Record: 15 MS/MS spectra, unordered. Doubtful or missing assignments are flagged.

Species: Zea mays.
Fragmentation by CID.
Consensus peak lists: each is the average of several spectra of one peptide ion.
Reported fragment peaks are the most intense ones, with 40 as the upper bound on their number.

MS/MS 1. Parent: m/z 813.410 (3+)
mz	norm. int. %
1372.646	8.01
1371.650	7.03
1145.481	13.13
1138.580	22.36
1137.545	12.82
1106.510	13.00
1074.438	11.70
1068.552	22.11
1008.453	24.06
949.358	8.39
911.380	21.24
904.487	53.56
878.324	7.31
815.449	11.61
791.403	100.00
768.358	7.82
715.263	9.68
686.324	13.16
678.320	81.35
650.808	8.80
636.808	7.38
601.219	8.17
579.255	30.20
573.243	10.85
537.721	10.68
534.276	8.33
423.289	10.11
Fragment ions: {"y5": 579.26, "y6 +V": 678.32, "y7 +I": 791.40, "y8 +L": 904.49, "y9^2 +Y": 534.28, "y10 +A": 1138.58, "y17^2": 1008.45, "y19^2 +PV": 1106.51, "b4": 423.29, "b10": 1137.55, "b12 +YA": 1371.65, "int. PC[Carbamidomethyl]LDD": 601.22, "int. PC[Carbamidomethyl]LDDN": 715.26, "b12 isotope": 1372.65}
Sequence: IIPVPC[Carbamidomethyl]LDDNYAYLIVDESTK 90%

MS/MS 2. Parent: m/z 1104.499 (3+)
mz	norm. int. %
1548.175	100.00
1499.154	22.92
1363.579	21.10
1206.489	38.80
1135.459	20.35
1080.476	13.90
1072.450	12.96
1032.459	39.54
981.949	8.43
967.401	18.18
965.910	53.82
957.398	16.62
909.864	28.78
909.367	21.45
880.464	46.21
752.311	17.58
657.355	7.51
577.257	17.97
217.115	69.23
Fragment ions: {"y2 +PT": 217.12, "y9": 880.46, "b5": 577.26, "b11": 1135.46, "b12 +A": 1206.49, "b15^2 +PAE": 752.31, "b18^2 +NAE": 909.37, "b19^2 +L": 965.91, "b31^2": 1548.18, "b19-NH3^2": 957.40, "b18^2 isotope": 909.86}
Sequence: KGFEDGGDNSQAPAENAELPDDSSPPVGDVVPT 90%

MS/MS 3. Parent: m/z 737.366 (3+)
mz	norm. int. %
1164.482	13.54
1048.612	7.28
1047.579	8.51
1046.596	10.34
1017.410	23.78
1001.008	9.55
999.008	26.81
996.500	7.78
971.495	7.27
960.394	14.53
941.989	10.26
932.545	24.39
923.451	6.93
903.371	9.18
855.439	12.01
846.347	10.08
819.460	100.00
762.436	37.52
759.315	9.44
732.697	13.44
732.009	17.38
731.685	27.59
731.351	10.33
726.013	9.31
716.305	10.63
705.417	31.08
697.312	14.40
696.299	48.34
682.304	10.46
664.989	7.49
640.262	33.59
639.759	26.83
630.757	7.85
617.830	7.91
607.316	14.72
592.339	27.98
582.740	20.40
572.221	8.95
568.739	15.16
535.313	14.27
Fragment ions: {"y5": 535.31, "y6 +G": 592.34, "y7 +L": 705.42, "y8 +G": 762.44, "y9 +G": 819.46, "y10 +L": 932.55, "y11 +N": 1046.60, "b9": 759.32, "b10 +S": 846.35, "b11 +G": 903.37, "b12 +G": 960.39, "b13 +G": 1017.41, "b14 +F": 1164.48, "b14^2": 582.74, "b15^2 +N": 639.76, "b16^2 +L": 696.30, "b22^2": 923.45, "b15-H2O^2": 630.76, "b17-NH3^2": 716.31, "precursor-H2O^3": 731.35, "precursor-NH3^3": 731.69, "b15^2 isotope": 640.26, "precursor-NH3^3 isotope": 732.01}
Sequence: KAAGGDDSGSGGGFNLGGLGGLFAK 99%

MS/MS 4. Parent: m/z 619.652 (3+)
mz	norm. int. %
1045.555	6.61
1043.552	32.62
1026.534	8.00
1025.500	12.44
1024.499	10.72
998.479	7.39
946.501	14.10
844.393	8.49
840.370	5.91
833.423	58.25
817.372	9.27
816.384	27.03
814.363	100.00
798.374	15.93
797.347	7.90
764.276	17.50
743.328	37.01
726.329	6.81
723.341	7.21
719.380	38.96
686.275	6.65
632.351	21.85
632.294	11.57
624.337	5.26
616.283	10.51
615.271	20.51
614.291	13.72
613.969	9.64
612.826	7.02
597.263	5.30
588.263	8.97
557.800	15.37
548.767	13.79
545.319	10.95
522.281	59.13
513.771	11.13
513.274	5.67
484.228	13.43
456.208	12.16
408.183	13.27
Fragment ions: {"y5": 545.32, "y6 +S": 632.35, "y7 +S": 719.38, "y8 +N": 833.42, "y9 +L": 946.50, "y10 +P": 1043.55, "y10^2": 522.28, "y11^2 +A": 557.80, "b4": 484.23, "b5 +M": 615.27, "b6 +Q": 743.33, "b7 +A": 814.36, "b8^2 +P": 456.21, "b9 +L": 1024.50, "y10-NH3": 1026.53, "y10-H2O^2": 513.27, "y10-NH3^2": 513.77, "y12-H2O^2": 612.83, "b5-H2O": 597.26, "precursor-NH3^3": 613.97, "b5 isotope": 616.28, "b9 isotope": 1025.50}
Sequence: KEPEMQAPLNSSALDVK 99%

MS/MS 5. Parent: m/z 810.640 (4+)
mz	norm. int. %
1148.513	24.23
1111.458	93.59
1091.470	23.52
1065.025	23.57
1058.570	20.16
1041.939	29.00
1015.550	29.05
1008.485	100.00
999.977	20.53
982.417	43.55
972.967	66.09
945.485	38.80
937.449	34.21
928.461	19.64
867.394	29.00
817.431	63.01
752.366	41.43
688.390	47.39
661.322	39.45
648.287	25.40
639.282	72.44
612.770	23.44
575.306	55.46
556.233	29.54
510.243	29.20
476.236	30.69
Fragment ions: {"y4": 476.24, "y5 +V": 575.31, "y6 +I": 688.39, "y7 +E": 817.43, "y8 +Q": 945.49, "y9 +L": 1058.57, "y16^2": 937.45, "y17^2 +A": 972.97, "y18^2 +A": 1008.49, "y19^2 +I": 1065.03, "b5": 510.24, "b6 +E": 639.28, "b7 +I": 752.37, "b8 +D": 867.39, "b9 +D": 982.42, "b10 +E": 1111.46, "b10^2": 556.23, "b11^2 +I": 612.77, "b12^2 +A": 648.29, "b19^2": 1041.94, "b20^2 +V": 1091.47, "y8-NH3": 928.46, "y18-NH3^2": 999.98}
Sequence: HGLAMEIDDEIAADDNDKEVLQEIVNNTK 99%

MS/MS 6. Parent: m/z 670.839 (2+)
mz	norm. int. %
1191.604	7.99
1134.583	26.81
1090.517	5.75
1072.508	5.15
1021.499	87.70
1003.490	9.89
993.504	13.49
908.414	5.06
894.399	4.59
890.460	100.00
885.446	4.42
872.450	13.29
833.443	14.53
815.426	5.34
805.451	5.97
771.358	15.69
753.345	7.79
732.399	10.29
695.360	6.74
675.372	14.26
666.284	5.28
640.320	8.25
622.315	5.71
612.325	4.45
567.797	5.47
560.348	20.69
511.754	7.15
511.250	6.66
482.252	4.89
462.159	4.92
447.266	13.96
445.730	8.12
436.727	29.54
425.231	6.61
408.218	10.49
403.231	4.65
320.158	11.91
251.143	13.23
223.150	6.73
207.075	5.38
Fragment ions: {"y2 +GM": 207.08, "y3 +L": 320.16, "y7": 666.28, "y9 +ID": 894.40, "y11 +PV": 1090.52, "b2 +HI": 251.14, "b4 +PV": 447.27, "b5 +I": 560.35, "b6 +D": 675.37, "b7 +G": 732.40, "b8 +T": 833.44, "b9 +G": 890.46, "b9^2": 445.73, "b10 +M": 1021.50, "b10^2": 511.25, "b11 +L": 1134.58, "b11^2": 567.80, "b12 +G": 1191.60, "y11-H2O": 1072.51, "b8-H2O": 815.43, "b8-H2O^2": 408.22, "b9-H2O": 872.45, "b9-H2O^2": 436.73, "b10-H2O": 1003.49, "a2": 223.15, "a8": 805.45, "a10": 993.50, "int. PVID": 425.23, "int. PVIDG": 482.25, "b10^2 isotope": 511.75}
Sequence: HIPVIDGTGMLGM 99%

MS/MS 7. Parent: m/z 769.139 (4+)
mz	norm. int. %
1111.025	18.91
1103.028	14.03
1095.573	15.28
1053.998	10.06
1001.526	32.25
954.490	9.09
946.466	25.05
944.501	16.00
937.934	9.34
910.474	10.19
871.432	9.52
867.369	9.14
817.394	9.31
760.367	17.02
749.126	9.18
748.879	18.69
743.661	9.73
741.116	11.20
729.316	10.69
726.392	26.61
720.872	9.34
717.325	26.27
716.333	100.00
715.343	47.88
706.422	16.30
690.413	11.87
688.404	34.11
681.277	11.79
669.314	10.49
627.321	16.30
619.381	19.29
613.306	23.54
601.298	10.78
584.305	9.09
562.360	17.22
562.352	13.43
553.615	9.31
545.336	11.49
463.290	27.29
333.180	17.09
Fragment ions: {"y2 +WK": 333.18, "y4 +LV": 545.34, "y8": 944.50, "y9 +G": 1001.53, "y17^2": 946.47, "y18^3 +N": 669.31, "y19^2 +T": 1054.00, "y21^2 +GG": 1111.03, "b4": 463.29, "b5 +V": 562.36, "b6 +G": 619.38, "b7 +S": 706.42, "b9 +M[Oxidation]G": 910.47, "y11-H2O^2": 601.30, "y13-NH3^2": 715.34, "y17-NH3^2": 937.93, "b7-H2O": 688.40}
Sequence: HIVLVGSM[Oxidation]GGTNPNHPLNSMGN[Deamidated]GNILVWK 75%; or HIVLVGSM[Oxidation]GGTNPNHPLNSMGNGN[Deamidated]ILVWK 15%
The fragments leave the site open.

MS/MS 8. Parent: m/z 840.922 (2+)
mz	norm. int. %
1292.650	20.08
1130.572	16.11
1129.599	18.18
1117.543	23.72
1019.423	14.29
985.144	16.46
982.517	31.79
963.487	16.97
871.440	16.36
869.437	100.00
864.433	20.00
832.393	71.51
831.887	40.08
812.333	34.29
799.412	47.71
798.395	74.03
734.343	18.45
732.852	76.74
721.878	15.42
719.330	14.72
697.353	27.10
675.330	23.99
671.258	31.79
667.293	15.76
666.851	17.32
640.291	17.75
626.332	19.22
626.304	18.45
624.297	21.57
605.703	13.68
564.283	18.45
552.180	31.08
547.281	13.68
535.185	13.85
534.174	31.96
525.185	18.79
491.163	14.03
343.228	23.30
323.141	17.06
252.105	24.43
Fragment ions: {"y3 +VPK": 343.23, "y6 +EC[Carbamidomethyl]S": 719.33, "y10": 1117.54, "b2 +HN": 252.11, "b3 +A": 323.14, "b5 +IQ": 564.28, "precursor-NH3^2": 832.39}
Sequence: HNAIQDLAVEC[Carbamidomethyl]SVPK 90%

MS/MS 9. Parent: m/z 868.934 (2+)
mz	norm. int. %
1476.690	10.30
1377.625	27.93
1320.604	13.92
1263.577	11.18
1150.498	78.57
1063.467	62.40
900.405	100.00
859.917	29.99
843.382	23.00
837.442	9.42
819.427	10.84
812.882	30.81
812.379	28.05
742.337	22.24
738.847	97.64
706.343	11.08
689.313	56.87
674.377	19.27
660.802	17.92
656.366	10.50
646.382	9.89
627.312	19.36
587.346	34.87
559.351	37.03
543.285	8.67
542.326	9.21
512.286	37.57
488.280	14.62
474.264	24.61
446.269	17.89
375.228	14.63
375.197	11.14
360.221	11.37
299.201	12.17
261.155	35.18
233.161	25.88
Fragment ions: {"y3 +SLR": 375.23, "y4 +H": 512.29, "y5 +D": 627.31, "y6 +D": 742.34, "y7 +T": 843.38, "y8 +G": 900.41, "y9 +Y": 1063.47, "y10 +S": 1150.50, "y11 +L": 1263.58, "y12 +G": 1320.60, "y12^2": 660.80, "y13 +G": 1377.63, "y13^2": 689.31, "y14 +V": 1476.69, "y14^2": 738.85, "y15^2 +F": 812.38, "b2 +LF": 261.16, "b3 +V": 360.22, "b5 +GG": 474.26, "b6 +L": 587.35, "b7 +S": 674.38, "b8 +Y": 837.44, "b7-H2O": 656.37, "b8-H2O": 819.43, "a2": 233.16, "a5": 446.27, "a6": 559.35, "a7": 646.38, "precursor-H2O^2": 859.92, "y15^2 isotope": 812.88}
Sequence: LFVGGLSYGTDDHSLR 99%

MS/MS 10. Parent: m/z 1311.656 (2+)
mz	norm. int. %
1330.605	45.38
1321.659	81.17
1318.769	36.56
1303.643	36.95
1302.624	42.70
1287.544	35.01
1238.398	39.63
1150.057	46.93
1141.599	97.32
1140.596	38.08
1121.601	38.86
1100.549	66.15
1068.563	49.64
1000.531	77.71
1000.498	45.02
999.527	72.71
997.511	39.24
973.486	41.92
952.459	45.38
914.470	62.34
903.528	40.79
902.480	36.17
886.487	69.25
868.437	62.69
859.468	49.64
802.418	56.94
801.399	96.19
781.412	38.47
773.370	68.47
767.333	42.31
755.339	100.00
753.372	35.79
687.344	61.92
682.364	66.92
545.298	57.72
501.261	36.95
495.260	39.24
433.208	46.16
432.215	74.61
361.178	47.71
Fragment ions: {"y3 +EGR": 361.18, "y4 +A": 432.22, "y5 +L": 545.30, "y8 +GQA": 801.40, "y9 +L": 914.47, "y11 +GE": 1100.55, "y13 +DS": 1302.62, "b7": 773.37, "b8 +L": 886.49, "b9 +I": 999.53, "b7-H2O": 755.34, "b8-H2O": 868.44, "b10-H2O": 1068.56, "b9 isotope": 1000.53, "y13 isotope": 1303.64}
Sequence: ISEVAWSLISAYDSGELGQALAEGR 90%

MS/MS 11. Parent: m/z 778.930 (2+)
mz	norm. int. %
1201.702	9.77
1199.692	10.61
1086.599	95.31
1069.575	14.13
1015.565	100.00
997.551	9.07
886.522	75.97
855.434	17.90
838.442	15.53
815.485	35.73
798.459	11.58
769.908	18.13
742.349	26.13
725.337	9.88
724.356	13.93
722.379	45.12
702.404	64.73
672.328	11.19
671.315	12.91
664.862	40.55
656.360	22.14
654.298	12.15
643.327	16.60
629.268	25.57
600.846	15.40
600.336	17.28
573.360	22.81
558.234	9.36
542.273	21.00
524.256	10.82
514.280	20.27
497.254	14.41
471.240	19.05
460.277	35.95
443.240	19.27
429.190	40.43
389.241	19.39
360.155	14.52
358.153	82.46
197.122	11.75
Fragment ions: {"y3 +NKK": 389.24, "y4 +A": 460.28, "y5 +I": 573.36, "y6 +E": 702.40, "y7 +I": 815.49, "y8 +A": 886.52, "y9 +E": 1015.57, "y10 +A": 1086.60, "y11 +L": 1199.69, "y11^2": 600.34, "y12^2 +E": 664.86, "y13^2 +D": 722.38, "b3 +IDE": 358.15, "b4 +L": 471.24, "b5 +A": 542.27, "b6 +E": 671.32, "b7 +A": 742.35, "b8 +I": 855.43, "y7-NH3": 798.46, "y9-H2O": 997.55, "y10-NH3": 1069.58, "y12-NH3^2": 656.36, "b5-H2O": 524.26, "a4": 443.24, "a5": 514.28, "a6": 643.33, "precursor-H2O^2": 769.91, "int. DELA": 429.19, "y11^2 isotope": 600.85, "b6 isotope": 672.33}
Sequence: IDELAEAIEIANKK 99%

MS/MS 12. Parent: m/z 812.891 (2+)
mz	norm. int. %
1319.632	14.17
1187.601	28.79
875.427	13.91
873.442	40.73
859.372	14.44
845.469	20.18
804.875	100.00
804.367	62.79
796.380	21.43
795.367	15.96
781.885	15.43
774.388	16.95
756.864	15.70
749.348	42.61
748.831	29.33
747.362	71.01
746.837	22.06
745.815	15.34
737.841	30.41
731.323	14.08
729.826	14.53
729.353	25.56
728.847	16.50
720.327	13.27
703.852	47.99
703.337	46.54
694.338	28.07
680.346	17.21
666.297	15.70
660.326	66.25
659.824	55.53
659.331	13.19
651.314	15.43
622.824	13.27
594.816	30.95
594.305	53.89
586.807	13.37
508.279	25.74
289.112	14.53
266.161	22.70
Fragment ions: {"y13^2": 748.83, "b2 +KH": 266.16, "b4 +LE": 508.28, "b6 +EH": 774.39, "b7 +V": 873.44, "b10 +SNL": 1187.60, "b10^2": 594.31, "b11^2 +M": 659.82, "b12^2 +S": 703.34, "y3-H2O": 289.11, "b11-NH3^2": 651.31, "b12-H2O^2": 694.34, "b13-H2O^2": 737.84, "precursor-NH3^2": 804.37, "b10^2 isotope": 594.82, "b11^2 isotope": 660.33, "precursor-NH3^2 isotope": 804.88}
Sequence: KHLEEHVSNLMSSN 99%

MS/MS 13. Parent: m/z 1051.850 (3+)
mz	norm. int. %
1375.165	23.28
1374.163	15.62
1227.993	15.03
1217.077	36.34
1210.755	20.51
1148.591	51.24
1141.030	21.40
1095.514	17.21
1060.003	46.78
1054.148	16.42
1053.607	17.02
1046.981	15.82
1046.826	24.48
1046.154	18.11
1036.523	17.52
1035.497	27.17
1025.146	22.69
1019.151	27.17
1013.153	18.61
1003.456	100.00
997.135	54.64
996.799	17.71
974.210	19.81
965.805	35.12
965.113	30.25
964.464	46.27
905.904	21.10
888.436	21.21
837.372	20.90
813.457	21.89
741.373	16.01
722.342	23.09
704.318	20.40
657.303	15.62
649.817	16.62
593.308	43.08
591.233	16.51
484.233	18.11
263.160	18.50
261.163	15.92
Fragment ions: {"y19^2": 1003.46, "y20^2 +I": 1060.00, "y21^2 +A": 1095.51, "y27^3": 965.11, "b2 +LF": 261.16, "b5 +FGQ": 593.31, "b6 +E": 722.34, "b8 +EI": 964.46, "b9 +A": 1035.50, "b10 +I": 1148.59, "b13^2 +PVH": 741.37, "b6-H2O": 704.32, "precursor-NH3^3": 1046.15, "int. PTADV": 484.23}
Sequence: LFFGQEEIAIPVHPTVEAAC[Carbamidomethyl]SAHPTADVF 90%

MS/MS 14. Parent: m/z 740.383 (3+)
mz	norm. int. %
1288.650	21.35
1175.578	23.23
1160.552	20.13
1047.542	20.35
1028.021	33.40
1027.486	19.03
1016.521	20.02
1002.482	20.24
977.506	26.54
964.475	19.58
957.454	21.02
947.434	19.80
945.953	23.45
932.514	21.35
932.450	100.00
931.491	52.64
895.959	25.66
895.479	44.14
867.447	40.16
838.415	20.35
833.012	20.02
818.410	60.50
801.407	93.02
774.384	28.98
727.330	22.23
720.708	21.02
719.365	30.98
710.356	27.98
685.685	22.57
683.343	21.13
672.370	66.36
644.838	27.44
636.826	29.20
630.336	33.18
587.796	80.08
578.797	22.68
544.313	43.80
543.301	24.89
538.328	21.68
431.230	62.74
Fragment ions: {"y4": 431.23, "y5 +L": 544.31, "y6 +Q": 672.37, "y7 +E": 801.41, "y8 +M": 932.45, "y10 +DL": 1160.55, "y11 +Q": 1288.65, "b5": 543.30, "b6 +S": 630.34, "b8 +ST": 818.41, "b9 +I": 931.49, "b11^2 +QD": 587.80, "b14^2 +LME": 774.38, "b15^2 +Q": 838.42, "b11-H2O^2": 578.80}
Sequence: KLTEASSTIQDLMEQLNAAR 99%

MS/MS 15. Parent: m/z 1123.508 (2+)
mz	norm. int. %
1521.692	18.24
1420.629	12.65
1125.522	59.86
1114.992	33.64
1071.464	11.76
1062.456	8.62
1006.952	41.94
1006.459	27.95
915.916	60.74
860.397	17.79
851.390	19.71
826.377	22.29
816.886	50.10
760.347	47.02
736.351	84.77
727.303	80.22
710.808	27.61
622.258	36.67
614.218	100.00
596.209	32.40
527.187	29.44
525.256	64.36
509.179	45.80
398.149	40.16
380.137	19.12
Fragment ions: {"y3 +YES": 398.15, "y4 +E": 527.19, "y5 +S": 614.22, "y6 +I": 727.30, "y7 +V": 826.38, "b5": 525.26, "b7 +PN": 736.35, "b11": 1062.46, "b15": 1420.63, "y3-H2O": 380.14, "y4-H2O": 509.18, "y5-H2O": 596.21, "precursor-NH3^2": 1114.99}
Sequence: LEGPQPNPGDGTADAVISEYES 90%